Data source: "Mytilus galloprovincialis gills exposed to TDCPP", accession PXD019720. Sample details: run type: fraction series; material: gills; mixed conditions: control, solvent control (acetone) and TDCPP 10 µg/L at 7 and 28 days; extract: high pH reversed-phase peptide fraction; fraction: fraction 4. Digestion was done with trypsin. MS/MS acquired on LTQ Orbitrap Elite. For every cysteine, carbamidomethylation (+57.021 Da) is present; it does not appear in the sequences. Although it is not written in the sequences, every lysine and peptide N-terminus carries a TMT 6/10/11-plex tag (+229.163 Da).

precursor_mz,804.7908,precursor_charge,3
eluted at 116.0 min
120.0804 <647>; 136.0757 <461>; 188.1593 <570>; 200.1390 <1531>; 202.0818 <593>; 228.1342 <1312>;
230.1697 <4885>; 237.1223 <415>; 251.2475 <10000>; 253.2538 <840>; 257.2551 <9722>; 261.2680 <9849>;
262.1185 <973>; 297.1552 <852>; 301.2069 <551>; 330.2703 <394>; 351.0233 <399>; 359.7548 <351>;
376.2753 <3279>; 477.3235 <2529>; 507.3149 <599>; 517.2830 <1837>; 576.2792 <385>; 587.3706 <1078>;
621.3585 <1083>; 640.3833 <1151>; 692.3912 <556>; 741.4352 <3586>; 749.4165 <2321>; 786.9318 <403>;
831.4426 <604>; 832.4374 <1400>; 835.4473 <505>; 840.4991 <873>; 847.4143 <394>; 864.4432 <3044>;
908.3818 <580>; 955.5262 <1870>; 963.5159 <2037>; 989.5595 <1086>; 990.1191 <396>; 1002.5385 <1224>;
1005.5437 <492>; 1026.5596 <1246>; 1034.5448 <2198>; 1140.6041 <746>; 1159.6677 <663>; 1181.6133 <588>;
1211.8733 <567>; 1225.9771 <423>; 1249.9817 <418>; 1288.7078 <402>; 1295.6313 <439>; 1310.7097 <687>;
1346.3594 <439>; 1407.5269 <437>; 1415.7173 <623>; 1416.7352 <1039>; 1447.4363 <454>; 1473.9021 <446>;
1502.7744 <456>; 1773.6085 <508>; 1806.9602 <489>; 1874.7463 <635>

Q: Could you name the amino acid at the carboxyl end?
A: Lysine (K).

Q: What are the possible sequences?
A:
#1 ATDKDIGINADVTYTK (0.99)

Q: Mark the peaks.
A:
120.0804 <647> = unassigned; 136.0757 <461> = imm. Y; 188.1593 <570> = unassigned; 200.1390 <1531> = unassigned; 202.0818 <593> = unassigned; 228.1342 <1312> = unassigned;
230.1697 <4885> = whole tag; 237.1223 <415> = unassigned; 251.2475 <10000> = unassigned; 253.2538 <840> = unassigned; 257.2551 <9722> = unassigned; 261.2680 <9849> = unassigned;
262.1185 <973> = unassigned; 297.1552 <852> = unassigned; 301.2069 <551> = b1+; 330.2703 <394> = unassigned; 351.0233 <399> = unassigned; 359.7548 <351> = unassigned;
376.2753 <3279> = y1+; 477.3235 <2529> = y2+; 507.3149 <599> = unassigned; 517.2830 <1837> = b3+; 576.2792 <385> = unassigned; 587.3706 <1078> = unassigned;
621.3585 <1083> = unassigned; 640.3833 <1151> = y3+; 692.3912 <556> = unassigned; 741.4352 <3586> = y4+; 749.4165 <2321> = unassigned; 786.9318 <403> = b11++;
831.4426 <604> = unassigned; 832.4374 <1400> = unassigned; 835.4473 <505> = unassigned; 840.4991 <873> = y5+; 847.4143 <394> = unassigned; 864.4432 <3044> = unassigned;
908.3818 <580> = unassigned; 955.5262 <1870> = y6+; 963.5159 <2037> = unassigned; 989.5595 <1086> = b5+; 990.1191 <396> = unassigned; 1002.5385 <1224> = unassigned;
1005.5437 <492> = unassigned; 1026.5596 <1246> = y7+; 1034.5448 <2198> = unassigned; 1140.6041 <746> = y8+; 1159.6677 <663> = b7+; 1181.6133 <588> = unassigned;
1211.8733 <567> = unassigned; 1225.9771 <423> = unassigned; 1249.9817 <418> = unassigned; 1288.7078 <402> = unassigned; 1295.6313 <439> = unassigned; 1310.7097 <687> = y10+;
1346.3594 <439> = unassigned; 1407.5269 <437> = unassigned; 1415.7173 <623> = unassigned; 1416.7352 <1039> = unassigned; 1447.4363 <454> = unassigned; 1473.9021 <446> = unassigned;
1502.7744 <456> = unassigned; 1773.6085 <508> = unassigned; 1806.9602 <489> = unassigned; 1874.7463 <635> = unassigned